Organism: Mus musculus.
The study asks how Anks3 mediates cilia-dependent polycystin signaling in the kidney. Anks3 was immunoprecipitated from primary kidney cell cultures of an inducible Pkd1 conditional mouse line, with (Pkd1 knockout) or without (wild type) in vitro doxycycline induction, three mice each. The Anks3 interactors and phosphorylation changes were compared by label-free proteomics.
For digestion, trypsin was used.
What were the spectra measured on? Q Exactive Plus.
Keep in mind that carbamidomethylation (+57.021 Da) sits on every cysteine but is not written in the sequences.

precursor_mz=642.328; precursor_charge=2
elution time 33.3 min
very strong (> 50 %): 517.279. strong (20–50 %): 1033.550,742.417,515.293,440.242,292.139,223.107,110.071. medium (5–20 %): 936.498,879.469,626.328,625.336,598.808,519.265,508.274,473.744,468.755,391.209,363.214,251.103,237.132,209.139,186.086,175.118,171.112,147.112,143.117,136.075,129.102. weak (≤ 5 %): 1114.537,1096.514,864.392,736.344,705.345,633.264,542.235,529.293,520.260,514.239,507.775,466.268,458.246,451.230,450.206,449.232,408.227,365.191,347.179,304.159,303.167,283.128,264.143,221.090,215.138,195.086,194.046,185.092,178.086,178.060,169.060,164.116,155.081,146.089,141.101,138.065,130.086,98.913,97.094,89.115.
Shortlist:
* SYPGHVQPATAR (prob. 0.99)
Chemical formula: C56H86N18O17
Explained intensity: 79%
Protein match: Protein Hook homolog 3 (Hook3, Q8BUK6)
Measured neutral mass: 1282.641 Da
Order taken from the database: V6-Q7, P8-A11
Identified fragments: 110.071 -> Imm-H, 136.075 -> Imm-Y, 155.081 -> internal PG, 175.118 -> y1, 195.086 -> internal GH, 209.139 -> internal HV-CO, 223.107 -> a2, 237.132 -> internal HV, 251.103 -> b2, 292.139 -> internal PGH, 365.191 -> internal HVQ, 391.209 -> internal PGHV, 440.242 -> y8^2+, 468.755 -> y9^2+, 508.274 -> y10-H2O^2+, 514.239 -> a5, 515.293 -> y5, 517.279 -> y10^2+, 519.265 -> internal PGHVQ, 542.235 -> b5, 598.808 -> y11^2+, 625.336 -> y6-H2O, 626.328 -> y6-NH3, 742.417 -> y7, 879.469 -> y8, 936.498 -> y9, 1033.550 -> y10